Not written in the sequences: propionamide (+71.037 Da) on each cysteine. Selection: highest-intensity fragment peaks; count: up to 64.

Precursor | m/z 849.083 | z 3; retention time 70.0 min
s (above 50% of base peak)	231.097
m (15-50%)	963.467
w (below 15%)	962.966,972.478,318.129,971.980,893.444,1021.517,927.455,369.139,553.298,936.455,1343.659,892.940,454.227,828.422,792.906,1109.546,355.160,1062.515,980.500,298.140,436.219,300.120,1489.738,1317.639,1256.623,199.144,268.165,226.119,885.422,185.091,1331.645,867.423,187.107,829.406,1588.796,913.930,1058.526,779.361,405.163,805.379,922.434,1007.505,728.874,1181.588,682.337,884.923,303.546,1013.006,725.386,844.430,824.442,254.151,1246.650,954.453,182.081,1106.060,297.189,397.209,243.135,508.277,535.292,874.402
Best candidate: VGPAEVENALAEHPAVAESAVVSSPD
Probability: 0.99
PTMs: none | Chemical formula: C109H173N29O41 | Taxon: Bos taurus | Peptide ends: one end was not made by the enzyme
Fragment ions: int. SP (185.091) | int. VS (187.107) | int. VV (199.144) | int. GPA (226.119) | y(2) (231.097) | b(3) (254.151) | int. PAV (268.165) | int. PAE (298.140) | y(3)-H2O (300.120) | y(3) (318.129) | int. GPAE (355.160) | int. PAEV (397.209) | y(4) (405.163) | b(5)-H2O (436.219) | b(5) (454.227) | b(6)-H2O (535.292) | b(6) (553.298) | b(7) (682.337) | b(8)-NH3 (779.361) | b(16) 2+ (792.906) | b(17) 2+ (828.422) | b(9) (867.423) | b(18) 2+ (892.940) | b(18) 2+ 13C (893.444) | b(19)-H2O 2+ (927.455) | b(19) 2+ (936.455) | b(20)-H2O 2+ (962.966) | b(10)-NH3 (963.467) | b(20) 2+ (971.980) | b(20) 2+ 13C (972.478) | b(10) (980.500) | b(21)-NH3 2+ (1013.006) | b(21) 2+ (1021.517) | b(22)-NH3 2+ (1062.515) | b(23)-NH3 2+ (1106.060) | b(13) (1317.639)

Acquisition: This sample is of Bos taurus origin. Experimental condition: strain: German Holstein; material: kidney cortex and medulla; medium: total mixed ration, 15% crude protein. Digestion of the proteins employed trypsin. The peptides were measured on Q Exactive HF.